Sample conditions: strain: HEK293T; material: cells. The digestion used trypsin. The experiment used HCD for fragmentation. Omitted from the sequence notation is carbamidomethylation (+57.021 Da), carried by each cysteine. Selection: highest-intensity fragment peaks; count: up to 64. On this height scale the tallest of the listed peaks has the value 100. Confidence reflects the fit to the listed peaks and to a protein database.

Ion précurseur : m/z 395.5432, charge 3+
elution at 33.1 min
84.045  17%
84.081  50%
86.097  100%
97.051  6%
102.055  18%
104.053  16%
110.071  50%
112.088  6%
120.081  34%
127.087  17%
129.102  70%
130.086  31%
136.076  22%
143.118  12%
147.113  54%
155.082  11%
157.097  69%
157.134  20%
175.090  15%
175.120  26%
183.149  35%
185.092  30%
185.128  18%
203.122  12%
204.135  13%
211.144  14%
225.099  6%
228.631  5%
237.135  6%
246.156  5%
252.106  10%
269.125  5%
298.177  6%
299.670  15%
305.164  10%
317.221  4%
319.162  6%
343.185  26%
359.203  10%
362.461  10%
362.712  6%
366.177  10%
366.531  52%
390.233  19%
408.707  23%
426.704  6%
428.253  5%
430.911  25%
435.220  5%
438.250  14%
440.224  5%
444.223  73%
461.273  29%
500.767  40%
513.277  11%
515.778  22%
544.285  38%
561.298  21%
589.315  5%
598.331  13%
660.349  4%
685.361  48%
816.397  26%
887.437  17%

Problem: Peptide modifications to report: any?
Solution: Nope.

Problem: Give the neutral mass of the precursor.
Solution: 1183.608 Da; that is (m/z − 1.00728) times 3.

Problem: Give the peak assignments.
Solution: Imm-K-NH3 (84.081); Imm-L/I (86.097); Imm-M (104.053); Imm-H (110.071); y1-H2O (129.102); y1-NH3 (130.086); y1 (147.113); a2 (157.097); internal-LA-CO (157.134); internal-PL-CO (183.149); b2 (185.092); internal-LA (185.128); internal-PL (211.144); internal-SH (225.099); b3 (298.177); y6(2+) (299.670); y7(2+) (343.185); y11(3+) (366.531); y4 (390.233); y8(2+) (408.707); y9-H2O(2+) (435.220); y9(2+) (444.223); y5 (461.273); y10(2+) (500.767); y6 (598.331); y7 (685.361); y8 (816.397); y9 (887.437)

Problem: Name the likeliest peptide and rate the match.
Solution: SPLAMSHASGVK, 99%